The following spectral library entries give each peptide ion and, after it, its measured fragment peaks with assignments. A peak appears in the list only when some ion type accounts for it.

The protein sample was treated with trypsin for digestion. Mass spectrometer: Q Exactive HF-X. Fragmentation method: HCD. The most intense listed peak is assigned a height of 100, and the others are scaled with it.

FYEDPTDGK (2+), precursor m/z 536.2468
101.109 3 immonium K
102.057 10 immonium E
120.083 85 immonium F
129.104 100 y1-H2O
130.088 32 y1-NH3
136.078 65 immonium Y
147.115 49 y1
204.137 14 y2
283.148 81 a2
293.116 4 internal YE
296.128 3 internal DPT-H2O
311.143 15 b2
314.138 7 internal DPT
319.165 9 y3
408.147 4 internal YED
420.214 4 y4
499.257 8 y5-H2O
517.269 65 y5
632.297 15 y6
743.331 11 y7-H2O
761.342 39 y7
924.402 17 y8
925.377 7 b8
P(correct): 90%